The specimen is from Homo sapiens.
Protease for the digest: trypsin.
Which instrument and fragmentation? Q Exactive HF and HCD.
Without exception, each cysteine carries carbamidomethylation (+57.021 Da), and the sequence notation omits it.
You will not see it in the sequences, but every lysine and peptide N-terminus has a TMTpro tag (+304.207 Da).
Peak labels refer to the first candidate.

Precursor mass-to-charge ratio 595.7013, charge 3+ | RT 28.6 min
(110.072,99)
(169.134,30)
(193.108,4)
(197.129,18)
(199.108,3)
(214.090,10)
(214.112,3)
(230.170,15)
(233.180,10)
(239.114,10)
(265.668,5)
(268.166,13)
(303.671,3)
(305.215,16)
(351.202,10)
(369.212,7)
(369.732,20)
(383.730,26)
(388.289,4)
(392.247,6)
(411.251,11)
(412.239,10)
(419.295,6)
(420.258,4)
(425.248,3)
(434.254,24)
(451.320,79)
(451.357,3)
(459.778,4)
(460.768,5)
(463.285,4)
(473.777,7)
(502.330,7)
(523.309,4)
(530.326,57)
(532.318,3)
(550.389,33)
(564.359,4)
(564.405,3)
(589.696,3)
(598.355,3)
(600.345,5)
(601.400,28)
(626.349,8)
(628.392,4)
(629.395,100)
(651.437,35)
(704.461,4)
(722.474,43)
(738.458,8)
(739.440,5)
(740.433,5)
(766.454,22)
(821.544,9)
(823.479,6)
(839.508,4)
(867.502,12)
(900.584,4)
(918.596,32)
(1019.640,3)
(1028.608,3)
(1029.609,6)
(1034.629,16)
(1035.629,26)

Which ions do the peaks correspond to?
- y1 +K, 451.32
- y2 +V, 550.39
- y3 +T, 651.44
- y4 +A, 722.47
- y5 +V, 821.54
- y6 +P, 918.60
- y7 +T, 1019.64
- y9 2+ +VH, 628.39
- b2 +PQ, 530.33
- b3 +V, 629.40
- b4 +H, 766.45
- b4 2+, 383.73
- b5 +T, 867.50
- b5 2+, 434.25
- b7 2+ +PV, 532.32
- y4-H2O, 704.46
- y6-H2O, 900.58
- b5-H2O 2+, 425.25
- b6-H2O 2+, 473.78
- b7-H2O 2+, 523.31
- a2, 502.33
- a3, 601.40
- a4, 738.46
- a5, 839.51
- precursor-H2O 3+, 589.70
- internal-PV-CO, 169.13
- internal-PV, 197.13
- internal-TP, 199.11
- internal-HT, 239.11
- internal-PVA, 268.17
- internal-TPVA, 369.21
- immonium H, 110.07
- intact tag, 305.22

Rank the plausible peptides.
{"PQVHTPVATVK": "99%"}